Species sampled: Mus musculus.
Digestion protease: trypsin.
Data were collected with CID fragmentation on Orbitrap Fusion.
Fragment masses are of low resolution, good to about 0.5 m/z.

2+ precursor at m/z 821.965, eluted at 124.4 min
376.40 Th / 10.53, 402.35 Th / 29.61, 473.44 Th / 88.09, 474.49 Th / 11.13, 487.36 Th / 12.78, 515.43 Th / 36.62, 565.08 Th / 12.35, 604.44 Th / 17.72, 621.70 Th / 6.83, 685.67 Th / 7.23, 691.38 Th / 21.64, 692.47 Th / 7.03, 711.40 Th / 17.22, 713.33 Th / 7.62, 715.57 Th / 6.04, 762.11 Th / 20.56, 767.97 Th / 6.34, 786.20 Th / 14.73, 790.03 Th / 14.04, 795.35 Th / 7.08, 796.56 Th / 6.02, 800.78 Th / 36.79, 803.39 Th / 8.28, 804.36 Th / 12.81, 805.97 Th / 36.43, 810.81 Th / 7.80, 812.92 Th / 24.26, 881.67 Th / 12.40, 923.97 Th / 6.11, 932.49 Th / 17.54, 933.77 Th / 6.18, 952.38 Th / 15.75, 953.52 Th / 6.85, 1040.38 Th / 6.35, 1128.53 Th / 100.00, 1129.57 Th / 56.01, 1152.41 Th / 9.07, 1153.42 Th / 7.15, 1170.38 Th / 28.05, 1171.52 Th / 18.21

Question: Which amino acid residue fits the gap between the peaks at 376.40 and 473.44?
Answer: The distance between the peaks is 97.04, which fits the residue mass of proline (P), 97.05.

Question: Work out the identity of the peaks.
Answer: 376.40: y_1, 473.44: y_2, 604.44: y_3, 691.38: y_4, 932.49: y_7, 1128.53: y_9, 565.08: y_9^2, 621.70: y_10^2, 685.67: y_11^2, 402.35: b_3, 515.43: b_4, 711.40: b_6, 881.67: b_8, 952.38: b_9, 1170.38: b_11, 487.36: a_4, 812.92: prec-H2O^2, 474.49: y_2 isotope, 692.47: y_4 isotope, 953.52: b_9 isotope, 1129.57: y_9 isotope, 1171.52: b_11 isotope

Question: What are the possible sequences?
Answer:
1. LC[Carbamidomethyl]QIPVLGASMPK[TMT6plex]: very high, 99%

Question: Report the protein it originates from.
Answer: Latent-transforming growth factor beta-binding protein 1 (Ltbp1, Q8CG19), residues 421 to 433.

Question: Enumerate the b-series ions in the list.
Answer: b3, b4, b6, b8, b9 and b11.